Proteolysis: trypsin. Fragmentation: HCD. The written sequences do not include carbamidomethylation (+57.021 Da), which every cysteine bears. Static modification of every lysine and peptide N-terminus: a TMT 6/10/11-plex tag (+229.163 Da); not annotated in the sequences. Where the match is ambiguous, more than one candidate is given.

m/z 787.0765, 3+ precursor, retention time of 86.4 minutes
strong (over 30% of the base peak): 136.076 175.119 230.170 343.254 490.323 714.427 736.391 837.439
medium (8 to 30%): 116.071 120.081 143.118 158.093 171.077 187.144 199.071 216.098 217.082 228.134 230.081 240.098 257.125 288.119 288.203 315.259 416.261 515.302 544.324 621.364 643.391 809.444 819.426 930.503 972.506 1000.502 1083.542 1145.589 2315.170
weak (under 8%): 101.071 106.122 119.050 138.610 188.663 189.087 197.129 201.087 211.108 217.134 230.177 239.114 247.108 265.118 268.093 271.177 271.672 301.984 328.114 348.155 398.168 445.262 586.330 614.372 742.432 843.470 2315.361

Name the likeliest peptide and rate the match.
LFMDTYTLSQSEAVQQIR (secure, 99%)

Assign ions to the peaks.
736.391 (b4) | 136.076 (immonium Y) | 230.170 (cleaved tag) | 175.119 (y1) | 490.323 (b2) | 837.439 (b5) | 343.254 (b1) | 714.427 (y6) | 621.364 (b3) | 315.259 (a1) | 1083.542 (b7-H2O) | 930.503 (y8) | 158.093 (y1-NH3) | 199.071 (int(DT-H2O)) | 643.391 (y5) | 1000.502 (b6) | 228.134 (int(VQ)) | 544.324 (y4) | 257.125 (int(QQ)) | 216.098 (int(SQ)) | 288.119 (int(SEA)) | 217.082 (int(DT)) | 819.426 (b5-H2O) | 288.203 (y2) | 416.261 (y3) | 1145.589 (y10) | 120.081 (immonium F) | 972.506 (a6) | 809.444 (a5) | 189.087 (int(DT-CO)) | 101.071 (immonium Q) | 201.087 (int(EA)) | 271.177 (y2-NH3) | 265.118 (int(TY)) | 843.470 (y7) | 247.108 (int(TY-H2O))

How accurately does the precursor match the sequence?
With a calculated m/z of 787.0770, the error comes to -0.7 ppm.